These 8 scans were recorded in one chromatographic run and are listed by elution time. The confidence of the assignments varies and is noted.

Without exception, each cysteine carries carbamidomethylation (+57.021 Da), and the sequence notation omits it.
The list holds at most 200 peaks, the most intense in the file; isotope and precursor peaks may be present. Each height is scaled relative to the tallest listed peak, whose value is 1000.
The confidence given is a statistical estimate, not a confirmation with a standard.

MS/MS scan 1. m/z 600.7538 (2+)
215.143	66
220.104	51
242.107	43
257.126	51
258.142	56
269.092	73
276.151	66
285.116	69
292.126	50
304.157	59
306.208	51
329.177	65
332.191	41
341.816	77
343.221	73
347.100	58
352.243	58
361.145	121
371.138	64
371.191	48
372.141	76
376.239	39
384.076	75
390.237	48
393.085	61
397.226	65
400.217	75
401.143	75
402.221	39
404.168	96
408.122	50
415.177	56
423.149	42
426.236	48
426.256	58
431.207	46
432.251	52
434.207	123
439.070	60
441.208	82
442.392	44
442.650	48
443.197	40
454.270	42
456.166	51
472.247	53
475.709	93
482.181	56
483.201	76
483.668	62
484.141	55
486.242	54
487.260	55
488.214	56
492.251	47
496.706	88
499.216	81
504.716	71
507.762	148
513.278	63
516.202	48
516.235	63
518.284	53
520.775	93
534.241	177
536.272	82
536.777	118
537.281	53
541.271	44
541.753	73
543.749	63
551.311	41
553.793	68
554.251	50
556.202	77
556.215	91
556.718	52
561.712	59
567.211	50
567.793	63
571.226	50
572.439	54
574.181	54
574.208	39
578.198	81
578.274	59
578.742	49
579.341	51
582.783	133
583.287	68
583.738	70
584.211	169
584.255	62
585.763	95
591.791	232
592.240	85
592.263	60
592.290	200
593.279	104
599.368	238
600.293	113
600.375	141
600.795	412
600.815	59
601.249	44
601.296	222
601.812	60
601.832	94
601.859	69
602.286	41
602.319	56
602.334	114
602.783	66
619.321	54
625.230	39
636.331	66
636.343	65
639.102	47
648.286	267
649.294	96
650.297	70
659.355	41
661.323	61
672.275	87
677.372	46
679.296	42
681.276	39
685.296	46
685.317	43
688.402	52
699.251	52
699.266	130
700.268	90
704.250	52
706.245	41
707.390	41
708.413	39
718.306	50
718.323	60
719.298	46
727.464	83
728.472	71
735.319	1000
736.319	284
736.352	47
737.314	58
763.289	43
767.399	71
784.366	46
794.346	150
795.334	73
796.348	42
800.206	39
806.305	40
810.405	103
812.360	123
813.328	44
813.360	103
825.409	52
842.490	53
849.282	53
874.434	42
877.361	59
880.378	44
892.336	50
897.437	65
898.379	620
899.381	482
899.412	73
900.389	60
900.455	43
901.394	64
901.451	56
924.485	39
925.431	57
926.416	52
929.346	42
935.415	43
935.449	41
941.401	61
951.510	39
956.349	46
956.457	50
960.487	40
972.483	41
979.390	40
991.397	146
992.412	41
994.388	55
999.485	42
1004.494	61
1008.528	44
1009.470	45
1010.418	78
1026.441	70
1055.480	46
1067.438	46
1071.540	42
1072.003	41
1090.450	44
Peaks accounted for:
304.16,y2
534.24,y4
648.29,y5
735.32,y6
898.38,y7
1026.44,y8
516.24,y4-H2O
880.38,y7-H2O
504.72,y8-H2O²⁺
285.12,b3-H2O
592.24,precursor-NH3²⁺
649.29,y5 M+1
650.30,y5 M+2
736.32,y6 M+1
899.38,y7 M+1
900.39,y7 M+2
901.39,y7 M+3
Proposed peptides:
- SSQYSNTEER (99%)
Theoretical neutral mass: 1199.5055 Da
Cleavages seen: 6 of 9
Measured neutral mass: 1199.493 Da
Specificity: one end was not made by the enzyme

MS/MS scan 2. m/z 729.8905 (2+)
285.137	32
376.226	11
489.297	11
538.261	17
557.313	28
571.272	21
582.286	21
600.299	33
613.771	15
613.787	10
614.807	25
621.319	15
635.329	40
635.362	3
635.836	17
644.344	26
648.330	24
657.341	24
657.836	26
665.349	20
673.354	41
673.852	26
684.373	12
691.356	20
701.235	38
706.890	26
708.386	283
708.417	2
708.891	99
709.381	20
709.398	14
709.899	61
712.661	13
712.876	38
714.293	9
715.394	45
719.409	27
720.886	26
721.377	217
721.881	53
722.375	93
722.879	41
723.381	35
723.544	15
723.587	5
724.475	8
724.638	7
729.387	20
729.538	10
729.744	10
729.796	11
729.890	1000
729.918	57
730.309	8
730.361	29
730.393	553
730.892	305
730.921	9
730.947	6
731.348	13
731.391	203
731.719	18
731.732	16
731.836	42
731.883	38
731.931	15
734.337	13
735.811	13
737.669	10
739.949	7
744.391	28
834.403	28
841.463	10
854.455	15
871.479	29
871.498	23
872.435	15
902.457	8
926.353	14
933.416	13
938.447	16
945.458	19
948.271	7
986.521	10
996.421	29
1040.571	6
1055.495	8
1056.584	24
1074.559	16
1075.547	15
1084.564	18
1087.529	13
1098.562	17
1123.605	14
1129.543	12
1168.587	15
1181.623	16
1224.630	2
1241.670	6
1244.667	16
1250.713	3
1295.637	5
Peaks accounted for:
376.23,y4
489.30,y5
715.39,y7
871.50,y8
986.52,y9
1244.67,y11
673.35,y12²⁺
744.39,b6
841.46,b7
1241.67,b11
621.32,b11²⁺
854.46,y8-NH3
571.27,b5-NH3
1224.63,b11-NH3
1295.64,b12-NH3
648.33,b12-NH3²⁺
720.89,precursor-H2O²⁺
721.38,precursor-NH3²⁺
673.85,y12²⁺ M+1
721.88,precursor-NH3²⁺ M+1
Proposed peptides:
- LTK[Carbamyl]SDRPELTGAK (50%)
Measured neutral mass: 1457.766 Da

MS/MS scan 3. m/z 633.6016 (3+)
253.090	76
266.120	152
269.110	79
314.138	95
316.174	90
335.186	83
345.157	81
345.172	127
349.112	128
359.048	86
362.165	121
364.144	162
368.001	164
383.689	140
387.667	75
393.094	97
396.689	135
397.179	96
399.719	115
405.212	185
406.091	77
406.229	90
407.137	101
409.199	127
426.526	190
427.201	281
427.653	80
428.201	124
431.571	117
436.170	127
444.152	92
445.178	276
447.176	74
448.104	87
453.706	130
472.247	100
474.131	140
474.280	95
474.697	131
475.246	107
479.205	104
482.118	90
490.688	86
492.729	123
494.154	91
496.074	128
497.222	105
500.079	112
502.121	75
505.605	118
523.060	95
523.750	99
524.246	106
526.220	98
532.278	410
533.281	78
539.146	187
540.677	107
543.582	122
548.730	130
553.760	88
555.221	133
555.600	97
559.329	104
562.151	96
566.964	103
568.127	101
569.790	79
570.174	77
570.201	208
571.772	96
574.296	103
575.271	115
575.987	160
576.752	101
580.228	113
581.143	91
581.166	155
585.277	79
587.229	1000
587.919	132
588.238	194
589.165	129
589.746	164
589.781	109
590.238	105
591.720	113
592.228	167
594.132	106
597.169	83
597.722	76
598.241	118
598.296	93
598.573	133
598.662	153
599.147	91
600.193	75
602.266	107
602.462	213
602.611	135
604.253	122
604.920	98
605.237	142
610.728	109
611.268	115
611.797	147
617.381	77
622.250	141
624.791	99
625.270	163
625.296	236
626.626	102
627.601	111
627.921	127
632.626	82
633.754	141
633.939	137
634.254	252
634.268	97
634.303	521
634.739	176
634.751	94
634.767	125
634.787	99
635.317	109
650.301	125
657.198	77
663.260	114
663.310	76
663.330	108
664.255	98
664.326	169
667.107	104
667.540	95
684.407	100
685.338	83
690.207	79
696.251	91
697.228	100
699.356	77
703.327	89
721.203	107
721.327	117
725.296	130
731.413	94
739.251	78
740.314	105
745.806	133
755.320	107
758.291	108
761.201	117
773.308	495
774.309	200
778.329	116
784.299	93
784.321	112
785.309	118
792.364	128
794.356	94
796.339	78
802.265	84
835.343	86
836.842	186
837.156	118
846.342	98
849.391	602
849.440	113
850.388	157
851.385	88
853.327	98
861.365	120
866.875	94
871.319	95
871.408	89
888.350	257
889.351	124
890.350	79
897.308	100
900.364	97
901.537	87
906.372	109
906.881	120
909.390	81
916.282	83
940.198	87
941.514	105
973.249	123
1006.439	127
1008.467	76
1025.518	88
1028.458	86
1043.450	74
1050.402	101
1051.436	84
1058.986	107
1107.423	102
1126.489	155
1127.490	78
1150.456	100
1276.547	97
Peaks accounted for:
427.20,y3
587.23,y4
773.31,y5
1050.40,y7
1107.42,y8
532.28,b5
663.33,b6
792.36,b7
396.69,b7²⁺
849.39,b8
1126.49,b10
409.20,y3-H2O
570.20,y4-NH3
725.30,y11-NH3²⁺
836.84,y13-H2O²⁺
796.34,b13-H2O²⁺
627.60,precursor-H2O³⁺
627.92,precursor-NH3³⁺
428.20,y3 M+1
533.28,b5 M+1
774.31,y5 M+1
850.39,b8 M+1
851.39,b8 M+2
1127.49,b10 M+1
Proposed peptides:
- AHQ[Ammonia-loss]LVMEGYNWCHDR (60%)
Measured neutral mass: 1897.783 Da

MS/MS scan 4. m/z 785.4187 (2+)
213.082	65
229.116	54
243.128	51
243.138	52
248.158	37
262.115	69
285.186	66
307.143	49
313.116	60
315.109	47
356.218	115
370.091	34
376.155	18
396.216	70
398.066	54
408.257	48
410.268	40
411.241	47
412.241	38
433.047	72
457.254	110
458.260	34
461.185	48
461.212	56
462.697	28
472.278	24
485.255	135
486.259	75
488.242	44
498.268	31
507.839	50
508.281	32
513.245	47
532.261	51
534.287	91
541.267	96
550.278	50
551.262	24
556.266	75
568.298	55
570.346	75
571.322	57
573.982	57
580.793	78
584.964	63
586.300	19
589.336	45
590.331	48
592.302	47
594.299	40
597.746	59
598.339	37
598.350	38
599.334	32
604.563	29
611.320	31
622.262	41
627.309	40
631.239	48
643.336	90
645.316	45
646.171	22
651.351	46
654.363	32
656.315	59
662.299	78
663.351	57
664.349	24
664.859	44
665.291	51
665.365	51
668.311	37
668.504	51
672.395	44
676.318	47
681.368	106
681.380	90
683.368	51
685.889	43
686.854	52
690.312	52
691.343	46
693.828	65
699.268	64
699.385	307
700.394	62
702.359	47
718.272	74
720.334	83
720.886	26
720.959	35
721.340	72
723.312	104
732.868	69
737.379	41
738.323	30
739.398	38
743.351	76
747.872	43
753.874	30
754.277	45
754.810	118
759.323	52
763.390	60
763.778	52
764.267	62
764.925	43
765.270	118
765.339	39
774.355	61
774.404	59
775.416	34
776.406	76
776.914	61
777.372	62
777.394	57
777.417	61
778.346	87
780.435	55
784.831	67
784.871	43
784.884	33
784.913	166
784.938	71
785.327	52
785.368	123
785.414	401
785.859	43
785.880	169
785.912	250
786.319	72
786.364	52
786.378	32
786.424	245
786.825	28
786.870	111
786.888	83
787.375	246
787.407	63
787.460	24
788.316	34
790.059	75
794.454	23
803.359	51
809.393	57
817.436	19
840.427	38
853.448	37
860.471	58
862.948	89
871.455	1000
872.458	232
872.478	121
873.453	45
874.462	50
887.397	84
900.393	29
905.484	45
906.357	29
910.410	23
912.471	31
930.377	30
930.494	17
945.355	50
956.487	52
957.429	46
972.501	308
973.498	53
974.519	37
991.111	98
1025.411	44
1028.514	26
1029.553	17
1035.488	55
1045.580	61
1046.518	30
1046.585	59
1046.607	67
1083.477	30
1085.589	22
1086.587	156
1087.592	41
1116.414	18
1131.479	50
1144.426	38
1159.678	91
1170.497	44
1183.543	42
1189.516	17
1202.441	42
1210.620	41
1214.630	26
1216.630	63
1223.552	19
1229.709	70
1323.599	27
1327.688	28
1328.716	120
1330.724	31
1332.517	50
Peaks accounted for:
774.40,y7
871.46,y8
972.50,y9
1085.59,y10
1214.63,y11
356.22,b3
485.26,b4
598.34,b5
699.39,b6
853.45,y8-H2O
534.29,y10-H2O²⁺
681.38,b6-H2O
570.35,a5
486.26,b4 M+1
700.39,b6 M+1
872.46,y8 M+1
973.50,y9 M+1
Proposed peptides:
- LELELTPQGTLAER (45%)
- LELEITPQGTLAER (45%)
Leucine and isoleucine cannot be told apart here.
Measured neutral mass: 1568.823 Da

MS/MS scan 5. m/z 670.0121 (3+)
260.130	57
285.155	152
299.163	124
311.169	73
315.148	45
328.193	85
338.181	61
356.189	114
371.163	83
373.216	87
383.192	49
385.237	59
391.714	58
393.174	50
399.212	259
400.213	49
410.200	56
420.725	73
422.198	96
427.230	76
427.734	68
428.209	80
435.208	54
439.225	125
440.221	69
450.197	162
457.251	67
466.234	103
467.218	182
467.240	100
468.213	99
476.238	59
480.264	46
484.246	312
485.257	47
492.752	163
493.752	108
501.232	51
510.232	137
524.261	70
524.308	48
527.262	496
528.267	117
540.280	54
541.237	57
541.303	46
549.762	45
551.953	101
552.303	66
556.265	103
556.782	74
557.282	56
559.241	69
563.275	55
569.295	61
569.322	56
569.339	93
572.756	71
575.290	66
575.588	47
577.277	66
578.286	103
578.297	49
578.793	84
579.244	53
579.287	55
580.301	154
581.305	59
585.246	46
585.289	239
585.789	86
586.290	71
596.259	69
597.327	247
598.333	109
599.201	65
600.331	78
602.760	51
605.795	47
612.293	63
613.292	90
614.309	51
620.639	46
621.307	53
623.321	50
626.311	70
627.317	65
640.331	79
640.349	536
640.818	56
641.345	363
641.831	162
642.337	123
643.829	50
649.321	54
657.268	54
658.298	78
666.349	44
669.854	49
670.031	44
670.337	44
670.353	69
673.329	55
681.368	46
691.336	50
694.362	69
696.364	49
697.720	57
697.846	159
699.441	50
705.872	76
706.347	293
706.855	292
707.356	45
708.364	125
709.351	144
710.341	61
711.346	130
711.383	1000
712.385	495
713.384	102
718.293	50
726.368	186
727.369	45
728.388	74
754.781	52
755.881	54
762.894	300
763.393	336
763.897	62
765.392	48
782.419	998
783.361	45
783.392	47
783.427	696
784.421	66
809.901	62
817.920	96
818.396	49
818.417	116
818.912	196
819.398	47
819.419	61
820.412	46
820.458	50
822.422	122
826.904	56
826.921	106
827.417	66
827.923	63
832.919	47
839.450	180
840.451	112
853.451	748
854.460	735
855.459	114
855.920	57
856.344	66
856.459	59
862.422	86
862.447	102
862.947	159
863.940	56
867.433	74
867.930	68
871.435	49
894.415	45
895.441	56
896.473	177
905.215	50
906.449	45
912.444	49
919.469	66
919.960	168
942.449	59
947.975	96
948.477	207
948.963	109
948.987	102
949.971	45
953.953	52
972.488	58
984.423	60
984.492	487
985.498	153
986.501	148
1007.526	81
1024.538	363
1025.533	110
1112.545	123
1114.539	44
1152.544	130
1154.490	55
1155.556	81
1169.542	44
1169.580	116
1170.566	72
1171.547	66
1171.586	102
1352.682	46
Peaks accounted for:
399.21,y3
527.26,y4
640.35,y5
711.38,y6
782.42,y7
391.71,y7²⁺
853.45,y8
427.23,y8²⁺
984.49,y9
492.75,y9²⁺
1112.55,y10
556.78,y10²⁺
1169.58,y11
585.29,y11²⁺
641.83,y12²⁺
706.35,y13²⁺
762.89,y14²⁺
826.92,y15²⁺
862.45,y16²⁺
919.47,y17²⁺
947.98,y18²⁺
285.16,b3
356.19,b4
484.25,b5
597.33,b6
726.37,b7
839.45,b8
896.47,b9
1024.54,b10
1155.56,b11
510.23,y4-NH3
623.32,y5-NH3
694.36,y6-NH3
765.39,y7-NH3
383.19,y7-NH3²⁺
1152.54,y11-NH3
697.85,y13-NH3²⁺
817.92,y15-H2O²⁺
818.42,y15-NH3²⁺
338.18,b4-H2O
466.23,b5-H2O
467.22,b5-NH3
580.30,b6-NH3
708.36,b7-H2O
709.35,b7-NH3
822.42,b8-NH3
328.19,a4
371.16,internal GNAQ
400.21,internal ALQS
428.21,internal ELGQ
427.73,y8²⁺ M+1
528.27,y4 M+1
557.28,y10²⁺ M+1
581.31,b6-NH3 M+1
585.79,y11²⁺ M+1
586.29,y11²⁺ M+2
598.33,b6 M+1
642.34,y12²⁺ M+1
706.86,y13²⁺ M+1
707.36,y13²⁺ M+2
712.39,y6 M+1
713.38,y6 M+2
727.37,b7 M+1
763.39,y14²⁺ M+1
763.90,y14²⁺ M+2
783.43,y7 M+1
818.91,y15-NH3²⁺ M+1
819.42,y15-NH3²⁺ M+2
827.42,y15²⁺ M+1
827.92,y15²⁺ M+2
840.45,b8 M+1
854.46,y8 M+1
855.46,y8 M+2
856.46,y8 M+3
862.95,y16²⁺ M+1
948.48,y18²⁺ M+1
985.50,y9 M+1
986.50,y9 M+2
1025.53,b10 M+1
Proposed peptides:
- IGNAQIELGQMAAALQSHR (99%)
Theoretical neutral mass: 2007.0320 Da
Cleavages seen: 16 of 18
Measured neutral mass: 2007.014 Da
Specificity: one end was not made by the enzyme

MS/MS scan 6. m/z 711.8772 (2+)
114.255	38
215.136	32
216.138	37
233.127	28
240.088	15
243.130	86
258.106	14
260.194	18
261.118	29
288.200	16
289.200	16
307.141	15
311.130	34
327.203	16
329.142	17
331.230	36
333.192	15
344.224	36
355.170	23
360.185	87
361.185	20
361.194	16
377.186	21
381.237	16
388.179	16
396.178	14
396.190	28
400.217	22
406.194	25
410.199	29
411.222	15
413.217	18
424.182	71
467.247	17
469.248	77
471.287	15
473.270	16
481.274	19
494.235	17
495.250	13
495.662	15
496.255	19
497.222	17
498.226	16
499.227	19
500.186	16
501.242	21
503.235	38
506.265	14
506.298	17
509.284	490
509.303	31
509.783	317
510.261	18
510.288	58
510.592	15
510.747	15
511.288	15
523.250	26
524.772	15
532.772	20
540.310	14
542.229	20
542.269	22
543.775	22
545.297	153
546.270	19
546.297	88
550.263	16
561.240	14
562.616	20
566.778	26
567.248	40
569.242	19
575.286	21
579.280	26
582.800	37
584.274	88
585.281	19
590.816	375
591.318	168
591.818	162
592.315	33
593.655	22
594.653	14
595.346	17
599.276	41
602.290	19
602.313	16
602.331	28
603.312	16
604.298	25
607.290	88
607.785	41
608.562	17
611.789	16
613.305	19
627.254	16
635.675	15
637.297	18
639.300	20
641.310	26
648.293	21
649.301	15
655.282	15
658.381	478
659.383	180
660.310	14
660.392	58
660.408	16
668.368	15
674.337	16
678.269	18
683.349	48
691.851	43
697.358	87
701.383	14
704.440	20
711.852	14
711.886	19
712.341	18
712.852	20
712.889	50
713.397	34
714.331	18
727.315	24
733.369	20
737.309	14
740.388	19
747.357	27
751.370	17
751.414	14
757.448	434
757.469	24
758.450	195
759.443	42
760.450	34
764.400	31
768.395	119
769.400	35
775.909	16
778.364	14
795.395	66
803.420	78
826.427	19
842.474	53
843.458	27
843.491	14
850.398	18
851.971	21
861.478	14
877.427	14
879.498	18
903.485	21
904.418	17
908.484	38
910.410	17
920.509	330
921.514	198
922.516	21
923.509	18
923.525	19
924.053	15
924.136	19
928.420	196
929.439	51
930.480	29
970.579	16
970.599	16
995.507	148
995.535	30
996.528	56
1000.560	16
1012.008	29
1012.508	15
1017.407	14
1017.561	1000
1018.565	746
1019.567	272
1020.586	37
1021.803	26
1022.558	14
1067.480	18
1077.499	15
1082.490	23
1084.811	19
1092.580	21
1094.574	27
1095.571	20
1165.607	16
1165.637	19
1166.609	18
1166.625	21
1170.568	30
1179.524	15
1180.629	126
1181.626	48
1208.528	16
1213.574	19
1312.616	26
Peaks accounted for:
288.20,y2
545.30,y4
658.38,y5
757.45,y6
920.51,y7
1017.56,y8
509.28,y8²⁺
1180.63,y9
590.82,y9²⁺
243.13,b2
406.19,b3
400.22,y3-NH3
903.49,y7-NH3
388.18,b3-H2O
648.29,b5-H2O
747.36,b6-H2O
215.14,a2
258.11,internal QE
360.19,internal PYV
424.18,internal YPY
473.27,internal PYVI
523.25,internal YPYV
361.19,internal PYV M+1
509.78,y8²⁺ M+1
510.29,y8²⁺ M+2
546.30,y4 M+1
591.32,y9²⁺ M+1
591.82,y9²⁺ M+2
592.32,y9²⁺ M+3
649.30,b5-H2O M+1
659.38,y5 M+1
660.39,y5 M+2
758.45,y6 M+1
921.51,y7 M+1
922.52,y7 M+2
923.53,y7 M+3
1018.57,y8 M+1
1019.57,y8 M+2
1181.63,y9 M+1
Proposed peptides:
- EIYPYVIQELR (99%)
Theoretical neutral mass: 1421.7555 Da
Cleavages seen: 7 of 10
Measured neutral mass: 1421.740 Da

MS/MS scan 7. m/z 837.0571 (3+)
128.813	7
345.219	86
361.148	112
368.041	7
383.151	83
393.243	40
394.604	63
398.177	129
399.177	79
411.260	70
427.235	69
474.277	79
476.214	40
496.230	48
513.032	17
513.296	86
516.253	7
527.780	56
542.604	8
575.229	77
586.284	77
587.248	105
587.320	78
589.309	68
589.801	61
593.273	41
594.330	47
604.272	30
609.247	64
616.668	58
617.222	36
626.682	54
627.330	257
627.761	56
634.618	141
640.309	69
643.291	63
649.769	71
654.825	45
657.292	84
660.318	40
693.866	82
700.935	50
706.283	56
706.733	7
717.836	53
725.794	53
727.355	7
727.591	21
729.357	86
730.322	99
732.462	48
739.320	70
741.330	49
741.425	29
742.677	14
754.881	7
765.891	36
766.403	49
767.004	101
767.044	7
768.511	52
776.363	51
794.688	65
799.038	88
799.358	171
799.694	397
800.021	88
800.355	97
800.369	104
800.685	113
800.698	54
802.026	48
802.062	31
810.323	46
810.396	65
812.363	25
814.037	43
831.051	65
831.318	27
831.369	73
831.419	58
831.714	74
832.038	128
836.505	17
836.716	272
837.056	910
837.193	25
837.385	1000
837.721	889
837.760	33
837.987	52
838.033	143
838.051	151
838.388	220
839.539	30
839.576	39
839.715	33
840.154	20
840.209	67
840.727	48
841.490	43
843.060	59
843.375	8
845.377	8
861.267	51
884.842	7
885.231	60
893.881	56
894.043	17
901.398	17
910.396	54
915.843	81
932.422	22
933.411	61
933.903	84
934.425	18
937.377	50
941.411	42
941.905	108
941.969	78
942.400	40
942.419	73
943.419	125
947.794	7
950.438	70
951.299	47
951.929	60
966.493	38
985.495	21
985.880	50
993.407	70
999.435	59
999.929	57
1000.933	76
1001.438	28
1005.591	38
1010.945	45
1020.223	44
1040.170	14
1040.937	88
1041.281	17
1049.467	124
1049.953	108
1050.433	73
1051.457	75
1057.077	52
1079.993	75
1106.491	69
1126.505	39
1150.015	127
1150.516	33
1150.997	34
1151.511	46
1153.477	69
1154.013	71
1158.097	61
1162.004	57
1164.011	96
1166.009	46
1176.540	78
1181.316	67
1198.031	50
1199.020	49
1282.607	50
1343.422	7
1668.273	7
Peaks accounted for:
587.25,y4
398.18,y6²⁺
910.40,y7
706.28,y11²⁺
941.91,y15²⁺
999.44,y16²⁺
1049.95,y17²⁺
1106.49,y18²⁺
1150.02,y19²⁺
767.00,y19³⁺
799.36,y20³⁺
411.26,b4
627.33,b6
985.50,b9
933.41,y15-NH3²⁺
1040.94,y17-H2O²⁺
393.24,b4-H2O
831.05,precursor-H2O³⁺
831.37,precursor-NH3³⁺
837.06,precursor³⁺
799.69,y20³⁺ M+1
800.02,y20³⁺ M+2
800.36,y20³⁺ M+3
837.39,precursor³⁺ M+1
837.72,precursor³⁺ M+2
942.40,y15²⁺ M+1
999.93,y16²⁺ M+1
1150.52,y19²⁺ M+1
Proposed peptides:
- IPSITDPNFINNCLDAHN[Ammonia-loss]EWR (15%)
- IPSITDPNFIN[Ammonia-loss]NCLDAHNEWR (10%)
- IPSITDPNFINN[Ammonia-loss]CLDAHNEWR (10%)
The site of the modification is ambiguous.
Measured neutral mass: 2508.149 Da

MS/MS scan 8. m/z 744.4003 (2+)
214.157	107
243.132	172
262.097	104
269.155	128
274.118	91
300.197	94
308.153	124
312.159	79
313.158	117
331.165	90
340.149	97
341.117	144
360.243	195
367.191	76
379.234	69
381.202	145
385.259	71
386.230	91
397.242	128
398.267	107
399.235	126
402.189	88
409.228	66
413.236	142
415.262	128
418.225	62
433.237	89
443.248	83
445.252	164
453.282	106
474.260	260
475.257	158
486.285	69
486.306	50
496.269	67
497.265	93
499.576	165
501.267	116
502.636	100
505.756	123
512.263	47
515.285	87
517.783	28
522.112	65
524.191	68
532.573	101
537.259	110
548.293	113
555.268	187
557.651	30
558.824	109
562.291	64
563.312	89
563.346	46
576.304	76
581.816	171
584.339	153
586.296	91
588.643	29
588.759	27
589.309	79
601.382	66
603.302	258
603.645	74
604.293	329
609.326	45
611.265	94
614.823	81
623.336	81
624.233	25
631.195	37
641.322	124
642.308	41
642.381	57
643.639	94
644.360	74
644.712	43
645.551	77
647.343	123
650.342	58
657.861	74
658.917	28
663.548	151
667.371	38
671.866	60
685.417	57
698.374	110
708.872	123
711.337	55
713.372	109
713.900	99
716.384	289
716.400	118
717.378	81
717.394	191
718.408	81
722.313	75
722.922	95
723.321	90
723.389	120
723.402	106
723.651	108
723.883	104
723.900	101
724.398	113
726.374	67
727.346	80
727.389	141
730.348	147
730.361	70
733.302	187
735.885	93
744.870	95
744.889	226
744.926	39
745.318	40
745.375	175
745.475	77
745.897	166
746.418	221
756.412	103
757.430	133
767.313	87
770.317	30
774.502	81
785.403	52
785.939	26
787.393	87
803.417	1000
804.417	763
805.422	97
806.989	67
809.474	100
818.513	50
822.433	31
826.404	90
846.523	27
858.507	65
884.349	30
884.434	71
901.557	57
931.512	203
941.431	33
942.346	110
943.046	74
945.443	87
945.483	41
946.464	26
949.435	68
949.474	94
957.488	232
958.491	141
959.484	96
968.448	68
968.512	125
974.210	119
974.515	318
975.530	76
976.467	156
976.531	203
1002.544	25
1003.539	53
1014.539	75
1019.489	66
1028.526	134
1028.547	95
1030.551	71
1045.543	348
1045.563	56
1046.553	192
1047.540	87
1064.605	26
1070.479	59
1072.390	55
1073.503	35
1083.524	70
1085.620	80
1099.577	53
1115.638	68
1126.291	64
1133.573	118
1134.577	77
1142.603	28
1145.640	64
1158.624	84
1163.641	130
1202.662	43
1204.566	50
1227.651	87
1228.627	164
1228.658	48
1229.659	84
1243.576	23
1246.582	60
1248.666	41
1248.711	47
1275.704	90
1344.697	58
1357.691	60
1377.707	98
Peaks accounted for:
474.26,y4
603.30,y5
716.38,y6
803.42,y7
974.52,y8
1045.54,y9
1158.62,y10
623.34,y11²⁺
243.13,b2
443.25,b4
1014.54,b9
698.37,y6-H2O
785.40,y7-H2O
957.49,y8-NH3
1028.53,y9-NH3
1227.65,y11-H2O
1228.63,y11-NH3
614.82,y11-NH3²⁺
1357.69,y12-NH3
496.27,b5-H2O
667.37,b6-H2O
735.89,precursor-NH3²⁺
717.39,y6 M+1
804.42,y7 M+1
805.42,y7 M+2
958.49,y8-NH3 M+1
1046.55,y9 M+1
1228.66,y11-H2O M+1
Proposed peptides:
- IESLAK[Carbamyl]SLEDALR (90%)
Theoretical neutral mass: 1486.7991 Da
Cleavages seen: 8 of 12
Measured neutral mass: 1486.786 Da

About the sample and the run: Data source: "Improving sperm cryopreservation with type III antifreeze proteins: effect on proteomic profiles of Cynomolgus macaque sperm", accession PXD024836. Recorded for this sample: organism: Macaca fascicularis; material: sperm. The proteins were cleaved with trypsin. Measurements were performed with timsTOF Pro as the instrument.